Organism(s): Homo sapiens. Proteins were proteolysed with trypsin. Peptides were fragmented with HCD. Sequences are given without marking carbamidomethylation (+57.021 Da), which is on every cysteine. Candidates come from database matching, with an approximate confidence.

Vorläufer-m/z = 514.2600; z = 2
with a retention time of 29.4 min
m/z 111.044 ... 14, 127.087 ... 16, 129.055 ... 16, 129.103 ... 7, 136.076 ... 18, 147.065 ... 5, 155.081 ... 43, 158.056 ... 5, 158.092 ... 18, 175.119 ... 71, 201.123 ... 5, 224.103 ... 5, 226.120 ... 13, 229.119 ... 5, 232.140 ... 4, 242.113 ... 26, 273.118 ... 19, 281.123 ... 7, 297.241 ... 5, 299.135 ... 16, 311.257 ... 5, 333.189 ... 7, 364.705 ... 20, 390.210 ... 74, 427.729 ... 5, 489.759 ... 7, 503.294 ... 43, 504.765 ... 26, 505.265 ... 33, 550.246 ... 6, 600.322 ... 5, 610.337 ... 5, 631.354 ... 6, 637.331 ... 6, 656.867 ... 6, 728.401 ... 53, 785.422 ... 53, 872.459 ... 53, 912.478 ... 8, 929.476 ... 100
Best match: PGSGPQLGTGR picked at isotope +1
Match confidence: strong, 90%
Monoisotopic mass: 1025.5254 Da
Cleavages seen: 10 of 10
Stretches of unproven order: none
Annotated peaks: 175.119 [y1], 232.140 [y2], 333.189 [y3], 390.210 [y4], 503.294 [y5], 631.354 [y6], 728.401 [y7], 364.705 [y7 2+], 785.422 [y8], 872.459 [y9], 929.476 [y10], 155.081 [b2], 242.113 [b3], 299.135 [b4], 637.331 [b7], 158.092 [y1-NH3], 427.729 [y9-H2O 2+], 224.103 [b3-H2O], 281.123 [b4-H2O], 127.087 [a2], 504.765 [precursor-H2O 2+], 226.120 [int(PQ)], 505.265 [precursor-H2O 2+ M+1]